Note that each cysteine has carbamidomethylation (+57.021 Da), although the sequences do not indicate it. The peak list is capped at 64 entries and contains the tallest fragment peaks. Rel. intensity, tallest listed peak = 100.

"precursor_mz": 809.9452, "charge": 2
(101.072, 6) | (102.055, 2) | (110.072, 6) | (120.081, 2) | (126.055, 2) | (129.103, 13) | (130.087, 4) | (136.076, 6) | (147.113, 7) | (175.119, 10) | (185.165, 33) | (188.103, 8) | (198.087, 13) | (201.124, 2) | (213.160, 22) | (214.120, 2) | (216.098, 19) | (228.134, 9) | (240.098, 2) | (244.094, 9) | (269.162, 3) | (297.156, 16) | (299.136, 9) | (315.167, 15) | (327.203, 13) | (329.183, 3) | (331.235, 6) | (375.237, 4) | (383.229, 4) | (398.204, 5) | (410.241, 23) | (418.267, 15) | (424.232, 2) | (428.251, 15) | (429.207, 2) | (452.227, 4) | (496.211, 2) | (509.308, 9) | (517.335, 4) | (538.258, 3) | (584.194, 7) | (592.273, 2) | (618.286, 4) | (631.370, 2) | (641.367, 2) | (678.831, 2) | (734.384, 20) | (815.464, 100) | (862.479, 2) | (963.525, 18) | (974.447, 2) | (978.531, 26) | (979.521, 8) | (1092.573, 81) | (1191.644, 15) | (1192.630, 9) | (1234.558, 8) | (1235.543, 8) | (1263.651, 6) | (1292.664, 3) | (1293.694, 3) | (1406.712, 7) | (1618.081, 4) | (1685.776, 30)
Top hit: LVNTVNYPSNVSALK
Posterior probability: 0.99
Calculated monoisotopic mass: 1617.8726 Da | Share of listed intensity explained: 69% | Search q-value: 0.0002 | Organism: Trypanosoma brucei | Stretches of unproven order: L1-V2, P8-N10, A13-L14
Peaks accounted for: 129.103 is y1-H2O | 130.087 is y1-NH3 | 136.076 is imm. Y | 147.113 is y1 | 185.165 is a2 | 188.103 is internal NT-CO | 198.087 is internal NT-H2O | 201.124 is internal TV | 213.160 is b2 | 214.120 is internal VN | 216.098 is internal NT | 297.156 is internal VNT-H2O | 299.136 is internal PSN | 315.167 is internal VNT | 327.203 is b3 | 331.235 is y3 | 398.204 is internal PSNV | 410.241 is b4-H2O | 418.267 is y4 | 428.251 is b4 | 429.207 is internal NTVN | 509.308 is b5-H2O | 517.335 is y5 | 641.367 is b6 | 815.464 is y8 | 978.531 is y9 | 1092.573 is y10 | 1191.644 is y11

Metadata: The analysed material came from Trypanosoma brucei. Sample conditions: material: cells; time: bloodstream form. For digestion, trypsin was used. Instrument: Q Exactive. Processing: isotope clusters collapsed and converted to charge 1; other peaks left as measured.